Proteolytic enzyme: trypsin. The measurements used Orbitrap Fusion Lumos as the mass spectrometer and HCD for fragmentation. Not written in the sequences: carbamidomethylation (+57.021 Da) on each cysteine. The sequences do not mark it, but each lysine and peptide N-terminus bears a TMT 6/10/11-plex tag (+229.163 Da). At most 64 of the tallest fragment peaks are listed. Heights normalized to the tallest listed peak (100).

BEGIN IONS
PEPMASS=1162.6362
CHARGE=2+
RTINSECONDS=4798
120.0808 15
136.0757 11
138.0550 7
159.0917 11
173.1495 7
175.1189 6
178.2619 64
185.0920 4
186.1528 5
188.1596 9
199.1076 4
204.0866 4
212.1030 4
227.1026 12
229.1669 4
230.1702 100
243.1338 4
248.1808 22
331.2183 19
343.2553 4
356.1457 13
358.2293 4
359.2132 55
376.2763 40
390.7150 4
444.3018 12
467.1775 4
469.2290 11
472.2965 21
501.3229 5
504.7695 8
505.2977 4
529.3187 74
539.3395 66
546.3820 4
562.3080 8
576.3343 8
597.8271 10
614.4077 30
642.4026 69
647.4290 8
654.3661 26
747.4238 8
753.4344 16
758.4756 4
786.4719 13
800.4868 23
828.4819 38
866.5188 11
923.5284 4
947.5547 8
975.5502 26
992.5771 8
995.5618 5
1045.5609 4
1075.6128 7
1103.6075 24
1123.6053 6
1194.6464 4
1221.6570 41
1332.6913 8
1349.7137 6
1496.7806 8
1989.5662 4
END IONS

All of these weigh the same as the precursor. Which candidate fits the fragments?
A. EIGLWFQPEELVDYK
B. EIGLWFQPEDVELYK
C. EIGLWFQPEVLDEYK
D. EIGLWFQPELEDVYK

EIGLWFQPEELVDYK (A). Match counts for b and y ions: 16 for A, 13 for B, 13 for C and 14 for D.

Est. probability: 0.99
What each peak is: 230.1702: cleaved tag, 529.3187: b3, 642.4026: b4, 539.3395: y2, 359.2132: b1, 1221.6570: y8, 376.2763: y1, 828.4819: b5, 614.4077: a4, 654.3661: y3, 975.5502: b6, 1103.6075: b7, 800.4868: a5, 472.2965: b2, 331.2183: a1, 753.4344: y4, 120.0808: imm F, 356.1457: int(PEE), 444.3018: a2, 227.1026: int(PE), 159.0917: imm W, 866.5188: y5, 136.0757: imm Y, 469.2290: int(PEEL), 947.5547: a6, 1496.7806: y10, 1332.6913: y9-17, 1075.6128: a7, 1349.7137: y9, 995.5618: y6, 501.3229: a3, 243.1338: int(EL), 199.1076: int(PE-28)